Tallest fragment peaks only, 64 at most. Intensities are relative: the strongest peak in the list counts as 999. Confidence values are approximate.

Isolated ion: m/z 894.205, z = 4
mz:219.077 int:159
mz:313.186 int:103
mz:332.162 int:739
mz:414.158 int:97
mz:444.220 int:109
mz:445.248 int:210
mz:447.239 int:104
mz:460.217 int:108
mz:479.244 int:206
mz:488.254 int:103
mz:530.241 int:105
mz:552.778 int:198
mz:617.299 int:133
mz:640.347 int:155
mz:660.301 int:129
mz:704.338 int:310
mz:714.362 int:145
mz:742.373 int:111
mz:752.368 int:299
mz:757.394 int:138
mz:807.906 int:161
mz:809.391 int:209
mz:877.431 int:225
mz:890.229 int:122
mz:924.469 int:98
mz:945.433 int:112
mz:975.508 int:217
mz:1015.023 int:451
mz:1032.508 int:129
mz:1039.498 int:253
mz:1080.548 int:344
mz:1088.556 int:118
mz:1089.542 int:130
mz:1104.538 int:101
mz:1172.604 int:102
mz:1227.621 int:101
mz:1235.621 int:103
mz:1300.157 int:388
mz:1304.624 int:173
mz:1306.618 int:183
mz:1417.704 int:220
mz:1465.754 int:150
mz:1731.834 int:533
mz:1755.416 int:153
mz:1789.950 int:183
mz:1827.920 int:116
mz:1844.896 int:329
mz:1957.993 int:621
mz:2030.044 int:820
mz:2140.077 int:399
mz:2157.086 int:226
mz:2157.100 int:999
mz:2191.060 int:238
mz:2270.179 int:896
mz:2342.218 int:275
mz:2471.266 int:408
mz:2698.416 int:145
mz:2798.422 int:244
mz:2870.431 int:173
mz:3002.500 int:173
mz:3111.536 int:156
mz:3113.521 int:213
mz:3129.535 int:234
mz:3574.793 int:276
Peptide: M(ox)ALLQMATVEEAIQALIDLHNYNLGENHHLR
Probability correct: 99%
Mods: oxidation on M1 | Chemical formula: C155H249N45O48S2 | Intensity explained: 55% | Backbone bonds with an ion: 16 of 30 | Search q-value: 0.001 | Measured neutral mass: 3572.791 Da | Order taken from the database: M1-A2, Q5-M6, A7-T8, E11-A12, A15-L16, H20-Y22, L24-R31
Peak annotations: b(2) = 219.077, int AIQ = 313.186, b(3) = 332.162, b(4) = 445.248, y(8)++ = 488.254, b(6)-CH4SO = 640.347, b(6) = 704.338, y(12)++ = 752.368, y(19)+++ = 757.394, b(9) = 975.508, y(17)++ = 1015.023, y(9) = 1089.542, b(10) = 1104.538, y(21)++ = 1235.621, b(23)++ = 1300.157, b(12) = 1304.624, b(13) = 1417.704, y(14) = 1731.834, y(15)-NH3 = 1827.920, y(15) = 1844.896, b(18) = 1957.993, y(18)-NH3 = 2140.077, y(18) = 2157.100, y(19) = 2270.179, y(23) = 2698.416, y(25) = 2870.431, y(27)-H2O = 3111.536, y(27) = 3129.535

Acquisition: The sample material stems from Mus musculus. The study asks how loss of the transmembrane protein TMEM232 causes immotile, malformed sperm and male infertility in mice. Sperm from caudal epididymides of three Tmem232 knockout and three wild-type adult mice were compared by TMT-labelled quantitative proteomics. Sample conditions: material: sperm from caudal epididymis; time: 8 weeks old; multiplexed genotypes: Tmem232 knockout and wild type. Protease used: trypsin. Spectra from timsTOF Pro. Fragment peaks have been charge-reduced to 1+ wherever their charge could be determined.